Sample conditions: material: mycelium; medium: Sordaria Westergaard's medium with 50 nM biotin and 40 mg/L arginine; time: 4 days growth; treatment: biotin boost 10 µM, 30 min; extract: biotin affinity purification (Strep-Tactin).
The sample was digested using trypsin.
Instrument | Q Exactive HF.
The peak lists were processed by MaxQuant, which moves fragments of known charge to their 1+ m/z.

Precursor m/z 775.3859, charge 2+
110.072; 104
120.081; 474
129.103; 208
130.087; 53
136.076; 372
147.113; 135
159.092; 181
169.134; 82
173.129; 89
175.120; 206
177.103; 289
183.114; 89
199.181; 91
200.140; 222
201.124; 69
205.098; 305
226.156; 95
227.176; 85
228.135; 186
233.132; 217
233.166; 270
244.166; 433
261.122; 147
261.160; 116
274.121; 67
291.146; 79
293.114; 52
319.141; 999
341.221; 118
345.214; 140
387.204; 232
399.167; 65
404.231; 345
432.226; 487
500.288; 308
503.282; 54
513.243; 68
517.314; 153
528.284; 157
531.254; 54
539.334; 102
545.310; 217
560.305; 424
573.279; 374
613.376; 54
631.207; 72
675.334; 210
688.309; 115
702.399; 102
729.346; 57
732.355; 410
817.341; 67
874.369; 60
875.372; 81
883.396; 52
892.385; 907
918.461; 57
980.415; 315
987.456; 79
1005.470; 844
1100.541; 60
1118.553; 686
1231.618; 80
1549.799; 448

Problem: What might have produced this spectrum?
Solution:
1. GFNILIC(cam)GN(deam)GGTTPK (99%)

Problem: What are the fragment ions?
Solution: y1 = 147.113 | y2 = 244.166 | y3 = 345.214 | y5 = 503.282 | y6 = 560.305 | y7 = 675.334 | y8 = 732.355 | y9 = 892.385 | y10 = 1005.470 | y11 = 1118.553 | b2 = 205.098 | b3 = 319.141 | b4 = 432.226 | b5 = 545.310 | y1-18 = 129.103 | y1-17 = 130.087 | y2-18 = 226.156 | y9-18 = 874.369 | y10-18 = 987.456 | y11-18 = 1100.541 | b5-17 = 528.284 | a2 = 177.103 | a3 = 291.146 | a4 = 404.231 | a5 = 517.314 | int. IL-28 = 199.181 | int. NI-28 = 200.140 | int. IL = 227.176 | int. NI = 228.135 | int. IC(cam) = 274.121 | int. NIL = 341.221 | int. LIC(cam) = 387.204 | int. ILIC(cam) = 500.288 | imm. F = 120.081

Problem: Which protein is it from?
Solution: Nitrite reductase [NAD(P)H] (SMACR_03842, A0A8S9A529), residues 576 to 590.

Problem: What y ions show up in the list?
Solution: y1, y2, y3, y5, y6, y7, y8, y9, y10 and y11.

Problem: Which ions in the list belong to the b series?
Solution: b2, b3, b4 and b5.